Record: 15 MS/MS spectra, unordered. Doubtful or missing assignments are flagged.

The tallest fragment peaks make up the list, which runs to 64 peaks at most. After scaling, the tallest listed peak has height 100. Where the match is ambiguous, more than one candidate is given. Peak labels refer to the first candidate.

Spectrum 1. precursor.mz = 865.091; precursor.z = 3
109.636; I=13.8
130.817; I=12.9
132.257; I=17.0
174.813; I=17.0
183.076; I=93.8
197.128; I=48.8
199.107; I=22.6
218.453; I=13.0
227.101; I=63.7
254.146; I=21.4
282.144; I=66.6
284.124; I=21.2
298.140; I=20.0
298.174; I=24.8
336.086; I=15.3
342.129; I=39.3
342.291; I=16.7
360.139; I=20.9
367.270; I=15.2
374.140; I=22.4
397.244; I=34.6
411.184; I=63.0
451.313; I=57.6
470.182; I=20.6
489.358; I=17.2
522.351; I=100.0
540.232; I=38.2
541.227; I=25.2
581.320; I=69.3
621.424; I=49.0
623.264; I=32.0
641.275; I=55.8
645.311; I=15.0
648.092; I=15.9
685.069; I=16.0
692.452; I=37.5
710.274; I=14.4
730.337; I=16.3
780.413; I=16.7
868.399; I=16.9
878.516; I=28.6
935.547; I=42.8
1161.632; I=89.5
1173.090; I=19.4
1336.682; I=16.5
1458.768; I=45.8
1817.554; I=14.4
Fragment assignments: b2-H3PO4 (183.08), int(PV) (197.13), int(TP) (199.11), int(PE) (227.10), b3-H3PO4 (282.14), int(PEG) (284.12), int(PEA) (298.14), int(TPV) (298.17), int(EET-H2O) (342.13), int(EET) (360.14), int(TPVV) (397.24), b4-H3PO4 (411.18), y1 (451.31), int(PEGGE) (470.18), y2 (522.35), b5-H3PO4 (540.23), y9^2+ (581.32), y3 (621.42), b6-H3PO4 (641.28), y4 (692.45), y13^2+ (780.41), y6 (878.52), y7 (935.55), y9 (1161.63), y12 (1458.77)
Candidate: (+42.01)-S(+79.97)AVEETPVVTPEAPEGGEAVAK(+304.21) [99%]
Chemical formula: C102[13C]7H178N26[15N]O43P
Intensity explained: 75%
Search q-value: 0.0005
Measured neutral mass: 2592.251 Da

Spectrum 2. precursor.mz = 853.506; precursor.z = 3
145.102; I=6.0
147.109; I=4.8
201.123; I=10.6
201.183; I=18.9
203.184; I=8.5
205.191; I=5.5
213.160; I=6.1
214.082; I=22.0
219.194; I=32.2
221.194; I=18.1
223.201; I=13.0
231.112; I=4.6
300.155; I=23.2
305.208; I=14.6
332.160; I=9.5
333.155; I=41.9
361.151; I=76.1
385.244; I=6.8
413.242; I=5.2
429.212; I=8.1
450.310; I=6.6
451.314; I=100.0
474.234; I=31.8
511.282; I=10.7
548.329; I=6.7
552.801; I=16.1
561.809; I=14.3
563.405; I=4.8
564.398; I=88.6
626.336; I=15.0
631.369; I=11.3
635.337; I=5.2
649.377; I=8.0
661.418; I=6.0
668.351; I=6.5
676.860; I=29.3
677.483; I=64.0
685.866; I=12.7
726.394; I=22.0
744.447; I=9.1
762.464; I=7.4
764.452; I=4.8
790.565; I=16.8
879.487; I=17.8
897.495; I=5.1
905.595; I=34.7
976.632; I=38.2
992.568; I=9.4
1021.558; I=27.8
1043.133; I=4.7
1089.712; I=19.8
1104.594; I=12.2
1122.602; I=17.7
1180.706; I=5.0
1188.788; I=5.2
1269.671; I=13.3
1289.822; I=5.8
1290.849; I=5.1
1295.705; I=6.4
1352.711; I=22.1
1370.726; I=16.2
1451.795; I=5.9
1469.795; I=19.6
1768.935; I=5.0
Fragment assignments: int(TV) (201.12), int(VI) (213.16), b2 (214.08), int(IAD) (300.16), a3 (333.16), b3 (361.15), int(TVIA) (385.24), y1 (451.31), b4 (474.23), b6^2+ (511.28), int(DK(+304.21)) (548.33), b7-H2O^2+ (552.80), b7^2+ (561.81), y2 (564.40), b8-H2O^2+ (626.34), int(DK(+304.21)T-H2O) (631.37), b8^2+ (635.34), int(DK(+304.21)T) (649.38), int(IDK(+304.21)) (661.42), b9-H2O^2+ (676.86), y3 (677.48), b9^2+ (685.87), b10-H2O^2+ (726.39), int(IDK(+304.21)T) (762.46), y4 (790.57), y5 (905.60), y6 (976.63), b6 (1021.56), y13^2+ (1043.13), y7 (1089.71), b7-H2O (1104.59), b7 (1122.60), y8 (1188.79), b8 (1269.67), y9 (1289.82), b9-H2O (1352.71), b9 (1370.73), b10-H2O (1451.80), b10 (1469.80), b13 (1768.94)
Candidate: (+42.01)-GNFIDK(+304.21)TFTVIADILLK(+304.21) [99%]
Chemical formula: C106[13C]14H196N26[15N]2O32
Intensity explained: 80%
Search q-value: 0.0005
Measured neutral mass: 2557.496 Da

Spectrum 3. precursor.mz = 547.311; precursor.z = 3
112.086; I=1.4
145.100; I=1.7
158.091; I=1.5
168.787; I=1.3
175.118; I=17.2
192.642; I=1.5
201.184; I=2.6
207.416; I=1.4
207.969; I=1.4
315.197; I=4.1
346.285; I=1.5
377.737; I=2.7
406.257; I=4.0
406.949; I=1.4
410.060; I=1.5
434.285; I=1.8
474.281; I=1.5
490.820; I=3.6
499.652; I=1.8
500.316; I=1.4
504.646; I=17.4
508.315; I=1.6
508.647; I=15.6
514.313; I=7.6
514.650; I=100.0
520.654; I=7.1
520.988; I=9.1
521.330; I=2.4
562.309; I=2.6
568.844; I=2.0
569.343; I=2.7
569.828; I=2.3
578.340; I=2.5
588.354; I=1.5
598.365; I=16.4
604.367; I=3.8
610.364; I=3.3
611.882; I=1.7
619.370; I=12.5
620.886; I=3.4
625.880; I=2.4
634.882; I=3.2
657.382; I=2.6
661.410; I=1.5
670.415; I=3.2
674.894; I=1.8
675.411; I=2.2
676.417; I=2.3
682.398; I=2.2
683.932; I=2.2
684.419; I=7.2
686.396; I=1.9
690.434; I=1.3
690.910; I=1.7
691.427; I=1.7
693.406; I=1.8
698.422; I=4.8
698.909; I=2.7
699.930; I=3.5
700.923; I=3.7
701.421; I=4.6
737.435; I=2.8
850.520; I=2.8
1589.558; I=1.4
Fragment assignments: immonium R-NH3 (112.09), y1-NH3 (158.09), y1 (175.12), y6^2+ (377.74), b1 (406.26), y8^2+ (490.82), precursor-H3PO4^3+ (514.65), b3-H3PO4 (562.31), y10-H3PO4^2+ (568.84), y10-H3PO4^2+ iso1 (569.34), b8-H3PO4^2+ (578.34), y5 (598.37), b9-H3PO4^2+ (634.88), b10-H3PO4^2+ (684.42), y6-NH3 (737.44), y7-NH3 (850.52)
Candidate: (+304.21)-TS(+79.97)SLLRPNLVR [55%]; (+304.21)-TSS(+79.97)LLRPNLVR [45%]
Localization is not certain.
Measured neutral mass: 1638.911 Da

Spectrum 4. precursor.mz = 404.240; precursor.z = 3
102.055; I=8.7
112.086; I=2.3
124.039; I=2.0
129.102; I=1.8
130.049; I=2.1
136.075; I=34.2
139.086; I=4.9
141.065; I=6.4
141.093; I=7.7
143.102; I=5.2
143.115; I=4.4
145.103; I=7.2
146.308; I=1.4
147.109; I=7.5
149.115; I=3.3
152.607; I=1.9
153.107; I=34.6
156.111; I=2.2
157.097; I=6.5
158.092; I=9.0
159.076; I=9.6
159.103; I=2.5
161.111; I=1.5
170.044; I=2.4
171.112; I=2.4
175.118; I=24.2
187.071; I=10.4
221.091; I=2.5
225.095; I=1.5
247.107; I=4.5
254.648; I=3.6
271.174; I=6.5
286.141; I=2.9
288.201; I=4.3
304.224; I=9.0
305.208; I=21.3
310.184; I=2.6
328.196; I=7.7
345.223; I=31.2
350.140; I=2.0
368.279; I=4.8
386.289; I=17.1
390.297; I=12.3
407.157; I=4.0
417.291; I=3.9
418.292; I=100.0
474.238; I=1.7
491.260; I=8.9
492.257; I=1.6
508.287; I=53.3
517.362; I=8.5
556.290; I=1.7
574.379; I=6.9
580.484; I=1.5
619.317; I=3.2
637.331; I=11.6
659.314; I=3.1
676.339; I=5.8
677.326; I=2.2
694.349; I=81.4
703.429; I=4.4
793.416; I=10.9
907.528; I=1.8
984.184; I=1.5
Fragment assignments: immonium E (102.06), immonium R-NH3 (112.09), int(VG-CO) (129.10), immonium Y (136.08), int(VG) (157.10), y1-NH3 (158.09), int(GE-CO) (159.08), int(GL) (171.11), y1 (175.12), int(GE) (187.07), int(YG) (221.09), y4^2+ (254.65), y2-NH3 (271.17), int(VGE) (286.14), y2 (288.20), y3-NH3 (328.20), y3 (345.22), a1 (390.30), int(GEYG) (407.16), b1 (418.29), y4-NH3 (491.26), y4 (508.29), b2 (517.36), b3 (574.38), y5-H2O (619.32), y5 (637.33), y6-H2O (676.34), y6-NH3 (677.33), y6 (694.35), b4 (703.43), y7 (793.42)
Candidate: (+304.21)-LVGEYGLR [99%]
Chemical formula: C48[13C]7H91N14[15N]O15
Intensity explained: 73%
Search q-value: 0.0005
Measured neutral mass: 1209.698 Da

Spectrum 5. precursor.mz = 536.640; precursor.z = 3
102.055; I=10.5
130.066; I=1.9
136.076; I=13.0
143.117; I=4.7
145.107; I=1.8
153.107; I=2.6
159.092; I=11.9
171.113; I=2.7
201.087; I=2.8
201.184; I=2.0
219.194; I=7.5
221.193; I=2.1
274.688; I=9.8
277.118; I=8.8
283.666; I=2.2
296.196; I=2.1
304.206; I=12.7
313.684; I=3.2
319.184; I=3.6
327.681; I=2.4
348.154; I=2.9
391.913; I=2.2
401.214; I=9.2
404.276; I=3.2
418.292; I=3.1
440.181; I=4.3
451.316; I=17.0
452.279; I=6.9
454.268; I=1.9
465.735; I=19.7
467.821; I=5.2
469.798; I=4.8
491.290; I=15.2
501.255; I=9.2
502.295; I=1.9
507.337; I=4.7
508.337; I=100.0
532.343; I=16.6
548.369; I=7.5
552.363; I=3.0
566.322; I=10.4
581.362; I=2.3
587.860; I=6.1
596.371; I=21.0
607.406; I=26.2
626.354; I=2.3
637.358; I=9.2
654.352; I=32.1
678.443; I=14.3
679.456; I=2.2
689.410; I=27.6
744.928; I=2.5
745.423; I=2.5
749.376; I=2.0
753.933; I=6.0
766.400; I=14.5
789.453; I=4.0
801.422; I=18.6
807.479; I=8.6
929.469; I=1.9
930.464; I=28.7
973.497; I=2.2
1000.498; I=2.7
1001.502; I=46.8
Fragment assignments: immonium E (102.06), immonium Y (136.08), int(AV-CO) (143.12), immonium W (159.09), int(AV) (171.11), int(EA) (201.09), int(FE) (277.12), y3^2+ (304.21), int(FEA) (348.15), int(YFE) (440.18), y1 (451.32), b1 (491.29), y2 (508.34), y3 (607.41), a2 (626.35), b2 (654.35), y4 (678.44), b3 (801.42), y5 (807.48), b4 (930.46), b5 (1001.50)
Candidate: (+304.21)-WYFEAVGK(+304.21) [99%]
Chemical formula: C64[13C]14H114N16[15N]2O18
Intensity explained: 60%
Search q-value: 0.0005
Measured neutral mass: 1606.898 Da

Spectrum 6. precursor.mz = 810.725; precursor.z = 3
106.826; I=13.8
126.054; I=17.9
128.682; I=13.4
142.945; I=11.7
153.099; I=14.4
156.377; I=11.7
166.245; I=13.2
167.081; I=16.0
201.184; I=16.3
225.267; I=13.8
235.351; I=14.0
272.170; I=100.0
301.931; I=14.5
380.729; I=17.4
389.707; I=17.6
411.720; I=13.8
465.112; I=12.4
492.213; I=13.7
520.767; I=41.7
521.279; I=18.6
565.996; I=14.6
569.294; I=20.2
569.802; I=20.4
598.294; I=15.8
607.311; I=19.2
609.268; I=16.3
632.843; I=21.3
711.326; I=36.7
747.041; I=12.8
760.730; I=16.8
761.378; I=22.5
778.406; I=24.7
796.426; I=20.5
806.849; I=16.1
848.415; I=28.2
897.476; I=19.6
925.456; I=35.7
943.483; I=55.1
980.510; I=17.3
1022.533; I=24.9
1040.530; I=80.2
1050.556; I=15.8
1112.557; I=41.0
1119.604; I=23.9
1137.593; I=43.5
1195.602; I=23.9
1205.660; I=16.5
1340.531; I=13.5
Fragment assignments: y2 (272.17), y10^2+ (520.77), y11^2+ (569.29), b5 (796.43), b6 (897.48), y9-H2O (925.46), y9 (943.48), b7-H2O (980.51), y10 (1040.53), b8 (1112.56), y11 (1137.59), b9-H3PO4 (1195.60)
Candidate: (+304.21)-STTTTTTNT(+79.97)PPPSVTEGTPR [70%]; (+304.21)-STTTTTT(+79.97)NTPPPSVTEGTPR [15%]; something unlisted [15%]
Localization is not certain.
Measured neutral mass: 2429.153 Da

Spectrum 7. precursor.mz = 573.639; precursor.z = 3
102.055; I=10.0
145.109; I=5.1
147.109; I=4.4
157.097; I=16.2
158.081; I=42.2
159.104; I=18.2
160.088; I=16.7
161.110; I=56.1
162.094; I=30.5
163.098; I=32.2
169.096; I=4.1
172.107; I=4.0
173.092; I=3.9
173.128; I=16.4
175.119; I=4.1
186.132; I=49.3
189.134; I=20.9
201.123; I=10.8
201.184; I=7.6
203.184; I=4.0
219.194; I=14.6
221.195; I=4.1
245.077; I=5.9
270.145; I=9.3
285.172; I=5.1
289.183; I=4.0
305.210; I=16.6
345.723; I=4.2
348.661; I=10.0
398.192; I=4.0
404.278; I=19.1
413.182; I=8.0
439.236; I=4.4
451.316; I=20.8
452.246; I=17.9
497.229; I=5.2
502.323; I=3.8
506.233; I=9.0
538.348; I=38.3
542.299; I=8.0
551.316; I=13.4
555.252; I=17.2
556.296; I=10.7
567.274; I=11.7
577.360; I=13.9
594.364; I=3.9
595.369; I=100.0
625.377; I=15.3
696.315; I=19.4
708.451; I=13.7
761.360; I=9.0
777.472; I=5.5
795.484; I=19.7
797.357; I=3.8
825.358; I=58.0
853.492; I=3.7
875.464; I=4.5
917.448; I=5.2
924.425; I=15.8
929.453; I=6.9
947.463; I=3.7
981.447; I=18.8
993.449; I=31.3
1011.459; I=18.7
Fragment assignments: immonium E (102.06), y3-H2O^2+ (289.18), intact tag (305.21), y4-H2O^2+ (345.72), y1 (451.32), b1 (452.25), y2 (538.35), b2 (567.27), y3-H2O (577.36), y3 (595.37), b3 (696.32), y4 (708.45), b4-CH4SO (761.36), y5-H2O (777.47), y5 (795.48), a4 (797.36), b4 (825.36), b5 (924.43), b6-CH4SO (947.46), b6-H2O (993.45), b6 (1011.46)
Candidate: (+304.21)-M(+15.99)DEEVSLGSK(+304.21) [99%]
Chemical formula: C58[13C]14H123N17[15N]2O26S
Intensity explained: 44%
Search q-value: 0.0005
Measured neutral mass: 1717.895 Da

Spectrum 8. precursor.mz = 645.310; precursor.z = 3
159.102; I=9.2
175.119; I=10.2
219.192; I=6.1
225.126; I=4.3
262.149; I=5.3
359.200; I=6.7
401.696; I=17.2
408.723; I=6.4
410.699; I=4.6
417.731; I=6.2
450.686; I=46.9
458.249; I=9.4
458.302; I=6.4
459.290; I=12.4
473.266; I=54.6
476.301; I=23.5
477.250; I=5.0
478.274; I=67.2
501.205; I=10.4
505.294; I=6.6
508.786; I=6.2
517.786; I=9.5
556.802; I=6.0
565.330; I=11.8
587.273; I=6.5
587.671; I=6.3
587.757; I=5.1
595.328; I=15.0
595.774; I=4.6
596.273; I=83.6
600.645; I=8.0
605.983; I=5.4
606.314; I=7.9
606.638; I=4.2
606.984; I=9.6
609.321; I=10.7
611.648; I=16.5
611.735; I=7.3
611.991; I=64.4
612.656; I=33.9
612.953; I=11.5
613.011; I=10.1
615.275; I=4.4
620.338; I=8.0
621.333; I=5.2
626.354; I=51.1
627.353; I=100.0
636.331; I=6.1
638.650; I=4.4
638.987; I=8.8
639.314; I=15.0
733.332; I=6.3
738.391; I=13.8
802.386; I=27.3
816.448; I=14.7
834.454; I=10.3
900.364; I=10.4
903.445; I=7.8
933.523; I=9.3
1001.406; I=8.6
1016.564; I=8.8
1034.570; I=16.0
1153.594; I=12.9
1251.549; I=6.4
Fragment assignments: y1 (175.12), y2 (262.15), y8-H3PO4^2+ (401.70), y8^2+ (450.69), y9^2+ (501.21), precursor-H3PO4^3+ (612.66), precursor-H2O^3+ (639.31), y8-H3PO4 (802.39), b6-H2O (816.45), b6 (834.45), y8 (900.36), b7 (933.52), y9 (1001.41), b8-H2O (1016.56), b8 (1034.57)
Candidate: (+304.21)-GINSGTVTPS(+79.97)M(+15.99)GGISR [75%]; (+304.21)-GINSGTVTPSM(+15.99)GGIS(+79.97)R [10%]
Localization is not certain.
Measured neutral mass: 1932.908 Da

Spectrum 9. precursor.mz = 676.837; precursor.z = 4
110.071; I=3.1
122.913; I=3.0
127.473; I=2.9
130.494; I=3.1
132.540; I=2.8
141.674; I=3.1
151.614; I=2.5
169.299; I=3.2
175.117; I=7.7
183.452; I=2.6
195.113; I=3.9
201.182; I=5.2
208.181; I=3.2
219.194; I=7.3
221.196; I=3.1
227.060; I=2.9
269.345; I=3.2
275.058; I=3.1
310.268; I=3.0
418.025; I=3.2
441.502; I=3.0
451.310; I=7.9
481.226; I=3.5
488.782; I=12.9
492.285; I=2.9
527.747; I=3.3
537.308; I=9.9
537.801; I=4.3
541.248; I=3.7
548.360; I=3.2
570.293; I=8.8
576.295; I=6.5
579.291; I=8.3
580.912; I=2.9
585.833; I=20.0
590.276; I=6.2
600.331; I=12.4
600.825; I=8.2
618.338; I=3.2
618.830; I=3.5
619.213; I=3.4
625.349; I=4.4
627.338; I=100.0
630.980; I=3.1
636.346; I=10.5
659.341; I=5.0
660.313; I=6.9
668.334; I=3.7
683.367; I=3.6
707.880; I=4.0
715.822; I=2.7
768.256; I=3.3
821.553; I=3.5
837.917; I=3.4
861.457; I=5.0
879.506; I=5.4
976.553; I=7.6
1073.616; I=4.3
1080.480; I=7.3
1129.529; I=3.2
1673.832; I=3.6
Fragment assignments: y1 (175.12), y10^2+ (488.78), y11^2+ (537.31), y6 (570.29), y12^2+ (585.83), y9 (879.51), y10 (976.55), y11 (1073.62), b8-H3PO4 (1080.48)
Candidate: (+304.21)-TM(+15.99)TNDAGS(+79.97)VASVPPPPVISGGPPR [50%]; (+304.21)-TM(+15.99)T(+79.97)NDAGSVASVPPPPVISGGPPR [15%]; (+304.21)-TM(+15.99)TNDAGSVAS(+79.97)VPPPPVISGGPPR [10%]; (+304.21)-T(+79.97)M(+15.99)TNDAGSVASVPPPPVISGGPPR [10%]
Localization is not certain.
Measured neutral mass: 2703.319 Da

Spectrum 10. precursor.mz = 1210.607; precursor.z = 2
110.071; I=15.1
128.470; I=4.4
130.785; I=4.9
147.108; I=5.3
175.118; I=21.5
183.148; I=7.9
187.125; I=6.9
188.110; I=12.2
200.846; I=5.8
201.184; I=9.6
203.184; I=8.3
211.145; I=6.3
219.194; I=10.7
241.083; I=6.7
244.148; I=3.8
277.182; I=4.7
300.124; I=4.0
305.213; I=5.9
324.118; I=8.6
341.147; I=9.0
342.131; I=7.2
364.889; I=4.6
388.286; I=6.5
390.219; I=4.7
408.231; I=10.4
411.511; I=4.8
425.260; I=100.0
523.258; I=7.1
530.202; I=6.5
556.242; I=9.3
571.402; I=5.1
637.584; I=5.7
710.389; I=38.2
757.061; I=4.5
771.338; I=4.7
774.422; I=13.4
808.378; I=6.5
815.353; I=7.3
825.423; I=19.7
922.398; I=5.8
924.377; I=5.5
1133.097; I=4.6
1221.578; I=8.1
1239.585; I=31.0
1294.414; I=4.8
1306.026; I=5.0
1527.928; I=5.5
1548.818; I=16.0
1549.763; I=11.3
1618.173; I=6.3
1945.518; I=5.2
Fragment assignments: immonium H (110.07), y1 (175.12), int(PL-CO) (183.15), int(PL) (211.15), b2-H3PO4 (241.08), intact tag (305.21), b3-H3PO4 (342.13), y3-NH3 (408.23), y3 (425.26), y4-NH3 (523.26), y6 (710.39), b4-H3PO4 (774.42), y7 (825.42), y11-H2O (1221.58), y11 (1239.59), y14 (1548.82)
Candidate: (+42.01)-S(+79.97)ETK(+304.21)PLVPTTDDAVDHLR [80%]; (+42.01)-SET(+79.97)K(+304.21)PLVPTTDDAVDHLR [10%]
Localization is not certain.
Measured neutral mass: 2419.199 Da

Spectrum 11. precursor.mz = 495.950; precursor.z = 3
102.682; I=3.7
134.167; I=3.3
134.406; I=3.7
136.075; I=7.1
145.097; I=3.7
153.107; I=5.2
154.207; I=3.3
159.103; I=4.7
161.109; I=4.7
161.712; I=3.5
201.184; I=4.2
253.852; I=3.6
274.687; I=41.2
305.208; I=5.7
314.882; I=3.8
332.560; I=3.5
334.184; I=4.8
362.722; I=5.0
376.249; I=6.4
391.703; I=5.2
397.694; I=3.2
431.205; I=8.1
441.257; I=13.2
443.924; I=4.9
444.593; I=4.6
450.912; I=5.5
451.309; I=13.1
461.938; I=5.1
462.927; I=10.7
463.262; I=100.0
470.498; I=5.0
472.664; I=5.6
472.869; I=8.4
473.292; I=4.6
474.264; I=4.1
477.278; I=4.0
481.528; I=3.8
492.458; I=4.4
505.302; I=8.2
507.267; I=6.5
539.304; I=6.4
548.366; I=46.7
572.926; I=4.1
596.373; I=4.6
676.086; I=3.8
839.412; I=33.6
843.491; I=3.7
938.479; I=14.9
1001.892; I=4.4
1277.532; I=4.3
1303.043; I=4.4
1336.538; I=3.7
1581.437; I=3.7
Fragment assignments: immonium Y (136.08), y2^2+ (274.69), intact tag (305.21), b1 (376.25), y1 (451.31), b2 (539.30), y2 (548.37), b5 (839.41), b6 (938.48)
Candidate: (+304.21)-AYQDGVPK(+304.21) [90%]
Chemical formula: C53[13C]14H108N16[15N]2O19
Intensity explained: 36%
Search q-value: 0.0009
Measured neutral mass: 1484.828 Da

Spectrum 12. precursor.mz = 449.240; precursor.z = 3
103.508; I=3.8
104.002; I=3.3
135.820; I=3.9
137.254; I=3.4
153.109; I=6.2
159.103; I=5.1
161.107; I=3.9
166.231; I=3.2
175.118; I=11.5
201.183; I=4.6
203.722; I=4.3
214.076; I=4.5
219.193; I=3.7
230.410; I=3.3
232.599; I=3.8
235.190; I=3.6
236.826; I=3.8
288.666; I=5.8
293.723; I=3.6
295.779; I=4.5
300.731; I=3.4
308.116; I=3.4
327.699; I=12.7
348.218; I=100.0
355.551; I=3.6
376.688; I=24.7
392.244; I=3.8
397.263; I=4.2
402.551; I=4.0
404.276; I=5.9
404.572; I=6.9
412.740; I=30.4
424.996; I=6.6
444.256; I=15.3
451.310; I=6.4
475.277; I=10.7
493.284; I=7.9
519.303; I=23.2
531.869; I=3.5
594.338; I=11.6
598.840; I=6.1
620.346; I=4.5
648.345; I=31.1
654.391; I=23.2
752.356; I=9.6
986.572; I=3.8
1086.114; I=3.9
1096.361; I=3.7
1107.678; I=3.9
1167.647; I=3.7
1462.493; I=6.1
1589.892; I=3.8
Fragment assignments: y1 (175.12), y6-H3PO4^2+ (327.70), y6^2+ (376.69), b1 (392.24), y4-H3PO4 (444.26), b2-H2O (475.28), b2 (493.28), b3 (594.34), y6-H3PO4 (654.39), y6 (752.36), b7-H3PO4 (986.57)
Candidate: (+304.21)-STTPIIS(+79.97)SR [65%]; (+304.21)-STTPIISS(+79.97)R [35%]
Localization is not certain.
Measured neutral mass: 1344.698 Da

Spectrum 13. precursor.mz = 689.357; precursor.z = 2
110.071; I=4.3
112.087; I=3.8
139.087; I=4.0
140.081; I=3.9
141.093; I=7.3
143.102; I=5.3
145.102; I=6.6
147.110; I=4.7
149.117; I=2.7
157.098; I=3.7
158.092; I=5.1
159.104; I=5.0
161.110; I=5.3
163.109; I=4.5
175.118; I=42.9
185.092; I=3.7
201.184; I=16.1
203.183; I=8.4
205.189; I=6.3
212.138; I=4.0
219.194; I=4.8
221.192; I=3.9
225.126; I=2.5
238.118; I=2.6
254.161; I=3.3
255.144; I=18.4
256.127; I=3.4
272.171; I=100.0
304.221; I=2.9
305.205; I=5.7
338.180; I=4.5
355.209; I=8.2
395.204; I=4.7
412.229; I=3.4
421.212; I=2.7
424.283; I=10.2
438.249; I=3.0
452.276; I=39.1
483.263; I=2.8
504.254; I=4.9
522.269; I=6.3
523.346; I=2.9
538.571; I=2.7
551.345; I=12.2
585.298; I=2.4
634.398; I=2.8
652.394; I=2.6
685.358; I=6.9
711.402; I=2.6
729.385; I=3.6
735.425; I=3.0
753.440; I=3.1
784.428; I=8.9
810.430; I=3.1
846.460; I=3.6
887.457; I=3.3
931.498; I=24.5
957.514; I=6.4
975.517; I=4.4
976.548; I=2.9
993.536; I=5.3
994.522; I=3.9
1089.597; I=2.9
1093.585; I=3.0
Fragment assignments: immonium R-NH3 (112.09), y1-NH3 (158.09), y1 (175.12), y2-H2O (254.16), y2-NH3 (255.14), y2 (272.17), y3-H3PO4 (355.21), a1 (424.28), b1 (452.28), a2 (523.35), b2 (551.35), b3 (652.39), y7-H3PO4 (729.39), b4-H2O (735.43), b4 (753.44)
Candidate: (+304.21)-FVTTATT(+79.97)PR [95%]
Chemical formula: C51[13C]7H97N15[15N]O20P
Intensity explained: 52%
Measured neutral mass: 1376.699 Da

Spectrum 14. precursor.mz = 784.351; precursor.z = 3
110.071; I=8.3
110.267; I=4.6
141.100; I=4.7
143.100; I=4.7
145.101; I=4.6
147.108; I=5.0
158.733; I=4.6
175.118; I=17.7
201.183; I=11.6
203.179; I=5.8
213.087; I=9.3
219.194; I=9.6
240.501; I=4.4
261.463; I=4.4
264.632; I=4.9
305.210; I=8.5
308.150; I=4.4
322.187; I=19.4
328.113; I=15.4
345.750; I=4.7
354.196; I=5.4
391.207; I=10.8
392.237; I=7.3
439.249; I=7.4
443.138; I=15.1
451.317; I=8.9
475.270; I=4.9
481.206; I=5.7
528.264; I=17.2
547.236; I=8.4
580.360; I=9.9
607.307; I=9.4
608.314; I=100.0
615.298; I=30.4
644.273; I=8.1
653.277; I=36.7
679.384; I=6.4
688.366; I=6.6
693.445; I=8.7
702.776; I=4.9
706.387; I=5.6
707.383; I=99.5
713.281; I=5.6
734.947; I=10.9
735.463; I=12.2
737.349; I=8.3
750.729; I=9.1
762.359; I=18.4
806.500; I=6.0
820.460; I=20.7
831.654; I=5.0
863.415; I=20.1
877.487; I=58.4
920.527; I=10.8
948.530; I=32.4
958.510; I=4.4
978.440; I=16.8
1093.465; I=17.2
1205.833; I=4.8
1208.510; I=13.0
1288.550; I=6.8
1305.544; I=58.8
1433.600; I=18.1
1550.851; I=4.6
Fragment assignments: immonium H (110.07), y1 (175.12), int(PD) (213.09), y4-H3PO4^2+ (264.63), intact tag (305.21), y5-H3PO4^2+ (308.15), y2 (322.19), int(PDD) (328.11), y3-H3PO4 (391.21), b1 (392.24), int(PDDD) (443.14), b2-H2O (475.27), y7^2+ (481.21), y4-H3PO4 (528.26), y9-H3PO4^2+ (547.24), b3 (608.31), y5-H3PO4 (615.30), y11-H3PO4^2+ (653.28), a4 (679.38), b4 (707.38), y5 (713.28), y6-H3PO4 (762.36), b5 (820.46), y7-H3PO4 (863.42), b6 (877.49), a7 (920.53), b7 (948.53), y8-H3PO4 (978.44), y9-H3PO4 (1093.47), y10-H3PO4 (1208.51), y11-H3PO4 (1305.54), y13-H3PO4 (1433.60)
Candidate: (+304.21)-STDVLGAPDDDTFSHS(+79.97)FR [80%]; (+304.21)-STDVLGAPDDDTFS(+79.97)HSFR [15%]
Localization is not certain.
Measured neutral mass: 2350.031 Da

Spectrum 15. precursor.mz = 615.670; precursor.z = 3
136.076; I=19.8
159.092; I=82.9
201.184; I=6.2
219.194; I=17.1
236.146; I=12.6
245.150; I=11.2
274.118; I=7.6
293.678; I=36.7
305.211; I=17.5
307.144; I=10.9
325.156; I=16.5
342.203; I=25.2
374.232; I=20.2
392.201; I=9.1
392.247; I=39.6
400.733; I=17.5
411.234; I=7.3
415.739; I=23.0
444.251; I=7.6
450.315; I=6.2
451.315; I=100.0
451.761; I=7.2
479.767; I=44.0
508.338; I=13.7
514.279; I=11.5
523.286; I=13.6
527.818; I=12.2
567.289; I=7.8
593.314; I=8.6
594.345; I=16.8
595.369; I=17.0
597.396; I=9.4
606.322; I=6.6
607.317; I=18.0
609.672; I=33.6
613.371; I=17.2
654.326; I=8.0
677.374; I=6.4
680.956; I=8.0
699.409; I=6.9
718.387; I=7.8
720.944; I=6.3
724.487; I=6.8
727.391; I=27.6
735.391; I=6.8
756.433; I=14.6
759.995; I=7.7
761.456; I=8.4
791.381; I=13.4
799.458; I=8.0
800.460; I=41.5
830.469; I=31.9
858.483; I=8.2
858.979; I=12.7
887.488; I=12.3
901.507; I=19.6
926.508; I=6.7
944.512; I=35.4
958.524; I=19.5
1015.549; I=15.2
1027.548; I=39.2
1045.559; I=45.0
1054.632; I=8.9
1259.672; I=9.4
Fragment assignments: immonium Y (136.08), immonium W (159.09), int(SW) (274.12), intact tag (305.21), b1 (392.25), y3^2+ (400.73), y4^2+ (444.25), y1 (451.32), int(PPPFAG) (567.29), precursor-H2O^3+ (609.67), y10-H2O^2+ (718.39), y10^2+ (727.39), y3 (800.46), b5 (830.47), y4 (887.49), b6 (901.51), y5-H2O (926.51), y5 (944.51), b7 (958.52), y6 (1015.55), b8-H2O (1027.55), b8 (1045.56), y8 (1259.67)
Candidate: (+304.21)-SPPPFAGSWYK(+304.21) [90%]
Chemical formula: C75[13C]14H129N19[15N]2O21
Intensity explained: 55%
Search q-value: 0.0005
Measured neutral mass: 1843.988 Da

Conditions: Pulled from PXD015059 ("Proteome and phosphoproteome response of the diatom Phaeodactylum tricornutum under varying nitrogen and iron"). Derived from Phaeodactylum tricornutum. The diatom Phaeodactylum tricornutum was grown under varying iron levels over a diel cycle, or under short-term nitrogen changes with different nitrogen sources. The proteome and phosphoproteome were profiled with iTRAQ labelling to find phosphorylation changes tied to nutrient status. Proteins were cut into peptides with trypsin. Measurements were performed with LTQ Orbitrap Velos as the instrument.